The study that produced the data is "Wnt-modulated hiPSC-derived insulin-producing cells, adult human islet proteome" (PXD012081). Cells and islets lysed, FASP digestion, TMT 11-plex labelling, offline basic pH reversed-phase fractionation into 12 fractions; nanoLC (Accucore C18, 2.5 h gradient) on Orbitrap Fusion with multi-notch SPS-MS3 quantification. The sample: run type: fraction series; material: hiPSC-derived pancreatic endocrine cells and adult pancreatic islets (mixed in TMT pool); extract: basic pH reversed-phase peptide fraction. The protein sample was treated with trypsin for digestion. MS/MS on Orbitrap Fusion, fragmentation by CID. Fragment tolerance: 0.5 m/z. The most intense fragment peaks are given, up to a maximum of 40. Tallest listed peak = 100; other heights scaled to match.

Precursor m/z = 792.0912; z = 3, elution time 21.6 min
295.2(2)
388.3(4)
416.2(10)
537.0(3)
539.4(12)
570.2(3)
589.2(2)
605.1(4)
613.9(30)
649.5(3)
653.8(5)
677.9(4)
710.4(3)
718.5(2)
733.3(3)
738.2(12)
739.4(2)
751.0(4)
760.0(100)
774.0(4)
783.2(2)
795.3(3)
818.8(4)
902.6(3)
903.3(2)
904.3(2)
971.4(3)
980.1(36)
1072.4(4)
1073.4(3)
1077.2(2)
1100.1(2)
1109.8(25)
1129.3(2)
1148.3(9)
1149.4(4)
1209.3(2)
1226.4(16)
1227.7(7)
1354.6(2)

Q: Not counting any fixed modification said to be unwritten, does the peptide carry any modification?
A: Yes, specifically a TMT 6/10/11-plex tag on the N-terminus and a TMT 6/10/11-plex tag on K20.

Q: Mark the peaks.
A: 589.2 -> y3 +GK[TMT6plex]R; 295.2 -> y3++; 1072.4 -> y8; 1129.3 -> y9 +G; 1226.4 -> y10 +P; 613.9 -> y10++; 1354.6 -> y12 +GA; 677.9 -> y12++; 818.8 -> y15++ +GPQ; 902.6 -> y17++ +PA; 980.1 -> y19++ +PG; 653.8 -> y19+++; 416.2 -> b2 +[TMT6plex]-GE; 570.2 -> b4 +PG; 738.2 -> b6 +PA; 795.3 -> b7 +G; 1077.2 -> b10 +PQG; 539.4 -> b10++; 1148.3 -> b11 +A; 1073.4 -> y8 iso1; 1149.4 -> b11 iso1

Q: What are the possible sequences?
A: [TMT6plex]-GEPGPAGPQGAPGPAGEEGK[TMT6plex]R - 0.99